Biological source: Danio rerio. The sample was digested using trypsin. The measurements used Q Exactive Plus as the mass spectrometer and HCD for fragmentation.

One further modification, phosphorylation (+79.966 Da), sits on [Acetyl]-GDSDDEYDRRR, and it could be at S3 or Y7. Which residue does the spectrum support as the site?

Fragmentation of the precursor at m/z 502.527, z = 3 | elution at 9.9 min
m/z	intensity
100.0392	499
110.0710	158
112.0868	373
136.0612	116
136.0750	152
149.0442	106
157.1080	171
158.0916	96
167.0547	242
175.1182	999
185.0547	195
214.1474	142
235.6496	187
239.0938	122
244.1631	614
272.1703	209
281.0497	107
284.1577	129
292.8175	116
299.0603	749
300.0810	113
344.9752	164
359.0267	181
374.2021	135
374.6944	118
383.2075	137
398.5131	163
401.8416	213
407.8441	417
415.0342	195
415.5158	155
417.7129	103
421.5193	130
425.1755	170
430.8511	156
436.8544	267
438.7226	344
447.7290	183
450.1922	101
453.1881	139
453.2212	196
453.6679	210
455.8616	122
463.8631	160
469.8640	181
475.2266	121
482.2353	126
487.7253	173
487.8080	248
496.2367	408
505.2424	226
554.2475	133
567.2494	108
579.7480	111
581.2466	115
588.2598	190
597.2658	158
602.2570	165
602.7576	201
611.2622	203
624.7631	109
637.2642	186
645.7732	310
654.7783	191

Take y(5) 2+ at 383.2075, y(6) 2+ at 447.7290 and y(7) 2+ at 505.2424: this evidence fits S3 and not Y7. The modified site is S3, giving [Acetyl]-GDS[Phospho]DDEYDRRR.

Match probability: 0.99
Peak labels: 100.0392: b(1), 112.0868: imm R-NH3, 136.0750: imm Y, 157.1080: y(1)-H2O, 158.0916: y(1)-NH3, 175.1182: y(1), 235.6496: y(3)-NH3 2+, 244.1631: y(3) 2+, 374.2021: y(5)-H2O 2+, 374.6944: y(5)-NH3 2+, 383.2075: y(5) 2+, 438.7226: y(6)-H2O 2+, 447.7290: y(6) 2+, 469.8640: parent-H3PO4 3+, 496.2367: y(7)-H2O 2+, 505.2424: y(7) 2+, 554.2475: y(8)-NH3 2+, 597.2658: y(9)-H3PO4 2+, 654.7783: y(10)-H3PO4 2+